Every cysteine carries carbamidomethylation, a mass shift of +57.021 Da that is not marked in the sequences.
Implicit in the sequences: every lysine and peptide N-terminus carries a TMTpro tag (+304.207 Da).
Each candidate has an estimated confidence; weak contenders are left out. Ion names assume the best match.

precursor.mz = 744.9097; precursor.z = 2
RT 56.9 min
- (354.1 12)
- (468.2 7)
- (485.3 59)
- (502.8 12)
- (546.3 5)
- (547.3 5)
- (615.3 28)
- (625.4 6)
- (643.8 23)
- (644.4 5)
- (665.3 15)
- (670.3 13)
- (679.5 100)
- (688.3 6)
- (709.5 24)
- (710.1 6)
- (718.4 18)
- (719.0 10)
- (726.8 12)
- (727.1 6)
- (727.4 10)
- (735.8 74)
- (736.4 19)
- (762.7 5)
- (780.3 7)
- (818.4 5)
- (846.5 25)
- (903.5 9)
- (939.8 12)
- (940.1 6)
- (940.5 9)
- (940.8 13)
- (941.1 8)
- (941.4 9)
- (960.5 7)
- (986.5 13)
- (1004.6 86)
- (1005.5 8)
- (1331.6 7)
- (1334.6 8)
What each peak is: 485.3 [y5] | 780.3 [y8] | 546.3 [b3] | 709.5 [b4] | 846.5 [b5] | 903.5 [b6] | 1004.6 [b7] | 502.8 [b7(2+)] | 615.3 [b9(2+)] | 643.8 [b10(2+)] | 679.5 [b11(2+)] | 468.2 [y5-NH3] | 625.4 [y7-H2O] | 986.5 [b7-H2O] | 818.4 [a5] | 735.8 [parent-H2O(2+)] | 1005.5 [b7 iso1]
Best hit: AVAYHGTPQGAL
ID confidence: very high, 99%
Formula: C61[13C]7H106N16[15N]2O19
Intensity explained: 69%
Termini: one end was not made by the enzyme
Residues whose order the peaks leave open: A1-A3, P8-Q9

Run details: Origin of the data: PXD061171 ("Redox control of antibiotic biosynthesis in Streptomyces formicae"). The sample under study is from Streptomyces formicae. Experimental condition: material: whole-cell biomass; medium: SFM agar; time: 5 days growth. Proteolysis was carried out with trypsin. Data were collected with CID fragmentation on Orbitrap Eclipse. Fragment tolerance: 0.5 m/z.